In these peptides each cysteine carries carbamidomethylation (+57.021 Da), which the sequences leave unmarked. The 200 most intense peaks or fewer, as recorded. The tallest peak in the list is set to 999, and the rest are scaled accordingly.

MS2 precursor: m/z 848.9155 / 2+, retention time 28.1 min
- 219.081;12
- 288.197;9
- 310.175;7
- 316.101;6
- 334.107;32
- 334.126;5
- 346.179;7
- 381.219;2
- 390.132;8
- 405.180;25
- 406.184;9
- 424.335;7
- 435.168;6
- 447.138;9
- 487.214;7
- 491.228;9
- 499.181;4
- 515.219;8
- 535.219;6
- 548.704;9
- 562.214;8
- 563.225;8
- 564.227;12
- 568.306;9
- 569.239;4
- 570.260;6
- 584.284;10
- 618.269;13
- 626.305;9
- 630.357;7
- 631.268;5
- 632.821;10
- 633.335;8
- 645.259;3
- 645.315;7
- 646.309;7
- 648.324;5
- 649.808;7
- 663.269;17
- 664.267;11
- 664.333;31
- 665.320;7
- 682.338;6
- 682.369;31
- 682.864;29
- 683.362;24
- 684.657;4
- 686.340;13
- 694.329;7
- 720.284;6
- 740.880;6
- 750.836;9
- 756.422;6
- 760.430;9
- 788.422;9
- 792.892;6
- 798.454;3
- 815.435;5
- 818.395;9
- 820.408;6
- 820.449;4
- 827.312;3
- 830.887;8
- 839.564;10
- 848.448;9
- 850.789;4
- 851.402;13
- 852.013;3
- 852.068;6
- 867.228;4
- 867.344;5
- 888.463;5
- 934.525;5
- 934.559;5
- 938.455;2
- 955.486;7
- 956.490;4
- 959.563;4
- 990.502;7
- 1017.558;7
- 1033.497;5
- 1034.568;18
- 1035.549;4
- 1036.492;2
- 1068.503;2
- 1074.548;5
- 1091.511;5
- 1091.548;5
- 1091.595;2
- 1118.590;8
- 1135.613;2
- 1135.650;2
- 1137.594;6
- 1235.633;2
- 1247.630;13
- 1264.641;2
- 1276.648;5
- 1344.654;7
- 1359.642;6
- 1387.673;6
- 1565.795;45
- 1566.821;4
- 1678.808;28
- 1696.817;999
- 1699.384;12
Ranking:
#1 MSDVETTLRGPEAYK (90%)
Molecular formula: C72H117N19O26S; Theoretical neutral mass: 1695.8138 Da; Precursor error: +1.6 ppm; Bond coverage: 8 of 14; Organism: Caulobacter vibrioides; Measured neutral mass: 1695.816 Da
Interpreted peaks: b2 at 219.081, y2 at 310.175, b3-H2O at 316.101, b3 at 334.107, y3 at 381.219, b5 at 562.214, y10^2 at 568.306, b6-H2O at 645.259, b12-H2O^2 at 649.808, b6 at 663.269, b6 13C at 664.267, y6 at 664.333, y12^2 at 682.369, b13^2 at 694.329, b9 at 1033.497, y9 at 1034.568, y10-NH3 at 1118.590, y10 at 1135.613, y11-NH3 at 1247.630, b13 at 1387.673, y14 at 1565.795

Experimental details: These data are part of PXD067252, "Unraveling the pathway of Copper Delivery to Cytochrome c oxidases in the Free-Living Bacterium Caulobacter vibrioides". Species: Caulobacter vibrioides NA1000. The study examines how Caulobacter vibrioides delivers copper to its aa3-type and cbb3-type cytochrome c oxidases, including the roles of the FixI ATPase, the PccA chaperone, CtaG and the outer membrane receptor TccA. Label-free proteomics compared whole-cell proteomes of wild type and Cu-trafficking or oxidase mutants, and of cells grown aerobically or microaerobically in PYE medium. Proteolytic enzyme: trypsin. The data come from timsTOF Pro.